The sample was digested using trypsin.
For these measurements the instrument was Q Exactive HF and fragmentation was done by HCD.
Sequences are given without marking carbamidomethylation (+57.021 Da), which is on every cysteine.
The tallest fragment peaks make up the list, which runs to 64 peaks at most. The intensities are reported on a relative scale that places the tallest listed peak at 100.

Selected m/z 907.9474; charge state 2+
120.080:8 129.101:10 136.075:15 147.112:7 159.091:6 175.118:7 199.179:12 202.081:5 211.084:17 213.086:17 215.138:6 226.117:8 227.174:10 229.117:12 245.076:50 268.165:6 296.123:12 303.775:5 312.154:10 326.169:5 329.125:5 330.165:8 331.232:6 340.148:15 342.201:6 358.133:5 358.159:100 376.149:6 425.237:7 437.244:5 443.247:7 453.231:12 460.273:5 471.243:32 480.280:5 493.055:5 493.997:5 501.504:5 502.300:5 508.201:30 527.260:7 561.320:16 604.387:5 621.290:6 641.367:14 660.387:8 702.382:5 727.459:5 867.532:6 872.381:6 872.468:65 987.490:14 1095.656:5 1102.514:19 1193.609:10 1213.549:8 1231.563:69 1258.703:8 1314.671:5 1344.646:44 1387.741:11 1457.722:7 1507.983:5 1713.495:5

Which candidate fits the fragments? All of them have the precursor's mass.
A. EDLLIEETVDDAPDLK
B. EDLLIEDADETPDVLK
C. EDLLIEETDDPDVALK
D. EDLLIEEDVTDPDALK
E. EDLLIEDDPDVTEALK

Selected: E, EDLLIEDDPDVTEALK. The b and y ions that match come to 8 for A, 9 for B, 9 for C, 9 for D and 14 for E.

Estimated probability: 99%
Peak annotations: 129.10 [y1-H2O], 147.11 [y1], 199.18 [int LL-CO], 213.09 [int DP], 227.17 [int LL], 229.12 [int DL], 245.08 [b2], 312.15 [int PDV], 330.17 [a3], 331.23 [y3], 340.15 [b3-H2O], 342.20 [int DLL], 358.16 [b3], 443.25 [y4-NH3], 453.23 [b4-H2O], 460.27 [y4], 471.24 [b4], 561.32 [y5], 660.39 [y6], 872.47 [y8], 987.49 [y9], 1102.51 [y10], 1213.55 [y11-H2O], 1231.56 [y11], 1344.65 [y12], 1457.72 [y13]